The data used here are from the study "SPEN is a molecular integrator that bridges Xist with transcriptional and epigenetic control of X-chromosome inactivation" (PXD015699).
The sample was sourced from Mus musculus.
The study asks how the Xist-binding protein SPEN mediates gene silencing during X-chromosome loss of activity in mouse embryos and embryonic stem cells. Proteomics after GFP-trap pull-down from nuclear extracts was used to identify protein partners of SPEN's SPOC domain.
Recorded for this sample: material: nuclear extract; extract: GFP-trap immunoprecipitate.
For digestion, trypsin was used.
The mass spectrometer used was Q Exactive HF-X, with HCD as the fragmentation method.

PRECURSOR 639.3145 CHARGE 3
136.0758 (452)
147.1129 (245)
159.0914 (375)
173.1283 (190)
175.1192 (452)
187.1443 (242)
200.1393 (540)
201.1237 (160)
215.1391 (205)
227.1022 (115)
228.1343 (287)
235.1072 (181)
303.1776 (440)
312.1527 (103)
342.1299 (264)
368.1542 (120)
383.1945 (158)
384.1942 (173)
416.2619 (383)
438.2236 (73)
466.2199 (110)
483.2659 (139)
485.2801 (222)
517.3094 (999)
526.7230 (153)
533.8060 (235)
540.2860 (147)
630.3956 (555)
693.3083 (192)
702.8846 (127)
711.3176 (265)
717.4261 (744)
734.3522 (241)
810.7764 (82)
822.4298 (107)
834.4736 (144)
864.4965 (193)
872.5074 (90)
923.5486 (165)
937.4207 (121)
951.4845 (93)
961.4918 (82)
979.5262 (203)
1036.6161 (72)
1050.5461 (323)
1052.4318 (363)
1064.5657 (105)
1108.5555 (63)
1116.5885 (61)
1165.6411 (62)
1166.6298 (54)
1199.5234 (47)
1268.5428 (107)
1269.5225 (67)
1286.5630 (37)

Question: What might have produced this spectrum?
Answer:
- WAAHGTSPEDFSLTLGAR [0.99]

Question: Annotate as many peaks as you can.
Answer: y5 (517.3094), y7 (717.4261), y6 (630.3956), y1 (175.1192), y3 (303.1776), y4 (416.2619), imm W (159.0914), b10 (1052.4318), b7 (711.3176), internal-PED (342.1299), internal-LT-CO (187.1443), internal-LT (215.1391), y9 (979.5262), y8 (864.4965), b7-H2O (693.3083), internal-SL-CO (173.1283), internal-FS (235.1072), internal-SL (201.1237), b10 2+ (526.7230), b9 (937.4207), internal-PE (227.1022), b4 (466.2199), b12-H2O (1268.5428), y9-H2O (961.4918), a4 (438.2236), y10 (1108.5555), b11 (1199.5234), b12 (1286.5630)

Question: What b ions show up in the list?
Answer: b4, b7, b9, b10, b11 and b12.

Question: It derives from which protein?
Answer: Pleckstrin homology-like domain family B member 1 (Phldb1, Q6PDH0), residues 497 to 514.

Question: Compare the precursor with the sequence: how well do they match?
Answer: The m/z calculates to 639.3148, so the error is -0.4 ppm.